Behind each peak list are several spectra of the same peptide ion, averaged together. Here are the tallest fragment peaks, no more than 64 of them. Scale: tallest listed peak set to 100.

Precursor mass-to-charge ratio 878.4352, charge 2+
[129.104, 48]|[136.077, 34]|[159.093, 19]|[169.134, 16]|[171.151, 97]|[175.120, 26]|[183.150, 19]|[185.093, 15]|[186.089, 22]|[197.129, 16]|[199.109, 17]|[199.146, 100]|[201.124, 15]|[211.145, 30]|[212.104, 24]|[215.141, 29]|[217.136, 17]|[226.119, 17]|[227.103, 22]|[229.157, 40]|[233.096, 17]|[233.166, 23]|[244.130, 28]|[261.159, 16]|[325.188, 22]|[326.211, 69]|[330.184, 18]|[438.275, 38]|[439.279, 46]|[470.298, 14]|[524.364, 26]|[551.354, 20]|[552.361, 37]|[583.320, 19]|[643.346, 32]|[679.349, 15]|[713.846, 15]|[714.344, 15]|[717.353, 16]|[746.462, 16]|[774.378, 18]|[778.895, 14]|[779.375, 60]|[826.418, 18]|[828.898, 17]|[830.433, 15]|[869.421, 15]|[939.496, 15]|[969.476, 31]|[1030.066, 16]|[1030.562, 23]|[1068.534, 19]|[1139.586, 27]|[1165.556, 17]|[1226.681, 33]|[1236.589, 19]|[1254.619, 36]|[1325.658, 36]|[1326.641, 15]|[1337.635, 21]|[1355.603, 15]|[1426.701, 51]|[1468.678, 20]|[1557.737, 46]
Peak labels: 171.151 is a2, 199.146 is b2, 330.184 is b3, 713.846 is y13^2, 714.344 is y13^2 isotope, 779.375 is y14^2, 828.898 is y15^2, 869.421 is prec-18^2, 969.476 is y8, 1068.534 is y9, 1139.586 is y10, 1236.589 is y11-18, 1254.619 is y11, 1325.658 is y12, 1326.641 is y12 isotope, 1426.701 is y13, 1557.737 is y14
Best candidate: VVMTADAVKQVEEMLA and a sodium ion in place of a proton (+21.982 Da), position not fixed by the fragments
Est. probability: 0.99
Protein's organism: Escherichia coli

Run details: Sample organism: Escherichia coli. Precursor fragmentation: HCD.